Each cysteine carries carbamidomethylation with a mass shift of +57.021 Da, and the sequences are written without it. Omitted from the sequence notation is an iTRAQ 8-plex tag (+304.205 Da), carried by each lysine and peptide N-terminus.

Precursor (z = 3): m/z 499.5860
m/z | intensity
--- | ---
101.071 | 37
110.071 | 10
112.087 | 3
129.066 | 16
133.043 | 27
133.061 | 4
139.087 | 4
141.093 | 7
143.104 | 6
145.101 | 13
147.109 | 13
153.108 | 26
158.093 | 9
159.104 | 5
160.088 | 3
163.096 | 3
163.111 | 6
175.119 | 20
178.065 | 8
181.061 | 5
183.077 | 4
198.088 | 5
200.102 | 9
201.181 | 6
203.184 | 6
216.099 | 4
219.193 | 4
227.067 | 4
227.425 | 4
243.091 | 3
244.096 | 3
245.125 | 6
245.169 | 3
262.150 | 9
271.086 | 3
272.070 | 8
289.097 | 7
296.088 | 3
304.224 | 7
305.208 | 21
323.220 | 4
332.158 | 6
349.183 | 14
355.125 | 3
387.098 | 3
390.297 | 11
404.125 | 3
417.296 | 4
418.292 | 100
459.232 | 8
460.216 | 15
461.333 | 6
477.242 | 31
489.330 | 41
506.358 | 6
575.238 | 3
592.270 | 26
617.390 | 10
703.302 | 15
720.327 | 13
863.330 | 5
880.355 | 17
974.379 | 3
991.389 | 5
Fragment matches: 175.119 y1 +R; 262.150 y2 +S; 349.183 y3 +S; 477.242 y4 +Q; 592.270 y5 +D; 720.327 y6 +Q; 880.355 y7 +C; 418.292 b1 +L; 489.330 b2 +A; 617.390 b3 +Q; 158.093 y1-17; 245.125 y2-17; 332.158 y3-17; 459.232 y4-18; 460.216 y4-17; 575.238 y5-17; 703.302 y6-17; 863.330 y7-17; 991.389 y8-17; 390.297 a1; 461.333 a2; 198.088 internal QS-18; 200.102 internal AQ; 216.099 internal QS; 289.097 internal QC; 404.125 internal CQD; 101.071 Q immonium; 112.087 R-17 immonium; 133.043 C(cam) immonium
Sequences that fit:
1. LAQCQDQSSR, very high, 99%
Modifications: only the fixed ones
Matched intensity: 67%
Backbone bonds with an ion: 9 of 9
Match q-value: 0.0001

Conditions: Derived from Capra hircus. Sample details: strain: Anhui white goat; material: ovary; itraq mix: prepubertal and pubertal ovaries. The peptides come from proteins digested with trypsin. Spectra were acquired on Q Exactive HF.